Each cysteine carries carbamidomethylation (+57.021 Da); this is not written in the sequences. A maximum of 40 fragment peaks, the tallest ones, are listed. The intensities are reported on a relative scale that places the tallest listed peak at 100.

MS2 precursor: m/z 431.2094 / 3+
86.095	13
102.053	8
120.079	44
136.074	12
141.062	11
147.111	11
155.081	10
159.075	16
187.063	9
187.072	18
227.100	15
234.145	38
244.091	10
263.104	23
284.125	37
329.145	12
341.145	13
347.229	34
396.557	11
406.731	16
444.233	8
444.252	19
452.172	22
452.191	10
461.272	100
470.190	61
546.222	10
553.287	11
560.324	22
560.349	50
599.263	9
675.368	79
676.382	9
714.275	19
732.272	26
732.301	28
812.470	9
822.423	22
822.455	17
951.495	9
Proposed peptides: {"GEGPEFDVNLSK": "99%"}
Chemical formula: C56H86N14O21 | Calculated mass: 1290.6092 Da | Precursor error: -2.2 ppm | Bond coverage: 10 of 11 | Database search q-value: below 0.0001 | From protein: Neuroblast differentiation-associated protein AHNAK (AHNAK, Q09666) | Position in protein: 1013-1024 | Species: Homo sapiens | Measured neutral mass: 1290.606 Da | Stretches of unproven order: G1-E2
Peaks accounted for:
86.095	13 imm L/I
102.053	8 ?
120.079	44 imm F
136.074	12 ?
141.062	11 ?
147.111	11 y1
155.081	10 internal GP
159.075	16 a2
187.063	9 ?
187.072	18 b2
227.100	15 internal PE
234.145	38 y2
244.091	10 b3
263.104	23 internal FD
284.125	37 internal EGP
329.145	12 internal DVN
341.145	13 b4
347.229	34 y3
396.557	11 ?
406.731	16 ?
444.233	8 ?
444.252	19 y4-NH3
452.172	22 b5-H2O
452.191	10 ?
461.272	100 y4
470.190	61 b5
546.222	10 ?
553.287	11 y10^2+
560.324	22 ?
560.349	50 y5
599.263	9 ?
675.368	79 y6
676.382	9 ?
714.275	19 b7-H2O
732.272	26 b7
732.301	28 ?
812.470	9 ?
822.423	22 y7
822.455	17 ?
951.495	9 y8

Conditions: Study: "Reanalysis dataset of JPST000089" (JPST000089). Sampled organism(s): Homo sapiens. Fibroblast protein digest analysed without prefractionation on a 2 m monolithic silica C18 capillary column, TripleTOF 5600; searched with ProteinPilot, X!Tandem and Comet against UniProt/Swiss-Prot human, 1% FDR by target-decoy. The sample: strain: TIG-120; material: dermal fibroblast cells. Protein digestion was performed with trypsin. Spectrometer: TripleTOF 5600.